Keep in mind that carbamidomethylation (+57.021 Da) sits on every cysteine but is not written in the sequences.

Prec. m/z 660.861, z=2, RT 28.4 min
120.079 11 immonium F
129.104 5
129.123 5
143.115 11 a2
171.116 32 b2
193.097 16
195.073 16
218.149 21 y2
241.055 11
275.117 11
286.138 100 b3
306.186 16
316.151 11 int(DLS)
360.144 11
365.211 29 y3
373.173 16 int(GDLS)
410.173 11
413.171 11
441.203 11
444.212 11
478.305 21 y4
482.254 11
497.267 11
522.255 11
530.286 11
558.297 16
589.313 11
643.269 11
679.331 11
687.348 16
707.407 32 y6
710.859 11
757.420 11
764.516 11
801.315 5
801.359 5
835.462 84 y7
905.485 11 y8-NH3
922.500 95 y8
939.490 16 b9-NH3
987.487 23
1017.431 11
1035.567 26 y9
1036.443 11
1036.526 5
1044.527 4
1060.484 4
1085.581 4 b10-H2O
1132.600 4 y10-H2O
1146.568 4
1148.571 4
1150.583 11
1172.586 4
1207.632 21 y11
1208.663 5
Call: LGDLSQTQIFAK
Chance of being right: 0.99
Molecular formula: C59H97N15O19 | Calculated mass: 1319.7085 Da | Intensity explained: 60% | Cleavages seen: 9 of 11 | Observed mass: 1319.707 Da | Residues the ladder does not order: T7-Q8, A11-K12

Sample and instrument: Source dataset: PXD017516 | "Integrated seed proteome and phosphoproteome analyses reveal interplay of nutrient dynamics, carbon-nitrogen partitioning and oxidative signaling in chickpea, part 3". The sample was sourced from Cicer arietinum. Digested with trypsin. The spectra were recorded on TripleTOF 6600.